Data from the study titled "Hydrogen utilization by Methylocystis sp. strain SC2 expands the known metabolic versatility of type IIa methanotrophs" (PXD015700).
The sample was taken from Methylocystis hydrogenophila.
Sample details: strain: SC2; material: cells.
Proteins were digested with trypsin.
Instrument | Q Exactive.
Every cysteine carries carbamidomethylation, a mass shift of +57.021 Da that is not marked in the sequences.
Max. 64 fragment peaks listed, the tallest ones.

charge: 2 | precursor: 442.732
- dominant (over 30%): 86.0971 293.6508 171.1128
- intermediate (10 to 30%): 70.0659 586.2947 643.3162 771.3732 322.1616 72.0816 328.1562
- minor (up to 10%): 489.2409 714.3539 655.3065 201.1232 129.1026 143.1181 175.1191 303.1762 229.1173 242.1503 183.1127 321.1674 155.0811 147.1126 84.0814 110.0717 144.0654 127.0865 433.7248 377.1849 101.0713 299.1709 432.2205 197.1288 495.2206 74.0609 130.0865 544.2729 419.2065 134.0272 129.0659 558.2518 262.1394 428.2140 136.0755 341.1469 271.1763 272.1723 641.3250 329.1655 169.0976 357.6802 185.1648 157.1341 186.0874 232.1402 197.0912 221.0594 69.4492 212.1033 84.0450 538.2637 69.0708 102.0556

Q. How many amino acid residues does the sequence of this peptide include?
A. Peptide length = 10 residues.

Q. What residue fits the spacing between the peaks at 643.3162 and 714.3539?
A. The gap is 71.0377, which matches alanine (A), residue mass 71.0371.

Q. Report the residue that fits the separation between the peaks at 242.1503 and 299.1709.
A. The separation is 57.0206, consistent with glycine (G) at residue mass 57.0215.

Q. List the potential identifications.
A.
#1 LGAGPGEAGR: 0.99

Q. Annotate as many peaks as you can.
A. 175.1191 is y1 | 232.1402 is y2 | 303.1762 is y3 | 432.2205 is y4 | 489.2409 is y5 | 586.2947 is y6 | 293.6508 is y6²⁺ | 643.3162 is y7 | 322.1616 is y7²⁺ | 714.3539 is y8 | 357.6802 is y8²⁺ | 771.3732 is y9 | 171.1128 is b2 | 242.1503 is b3 | 299.1709 is b4 | 377.1849 is y9-H2O²⁺ | 143.1181 is a2 | 271.1763 is a4 | 433.7248 is precursor-H2O²⁺ | 101.0713 is GA-CO internal | 127.0865 is GP-CO internal | 129.0659 is GA internal | 155.0811 is GP internal | 186.0874 is GAG internal | 212.1033 is GPG internal | 341.1469 is GPGE internal | 70.0659 is immonium P | 84.0450 is immonium E-H2O | 86.0971 is immonium L/I | 102.0556 is immonium E

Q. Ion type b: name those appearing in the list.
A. b2, b3 and b4.

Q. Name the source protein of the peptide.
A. peptidoglycan lytic exotransglycosylase (EHO51_14645, A0A3G8M7A1, Methylocystis rosea), residues 241 to 250.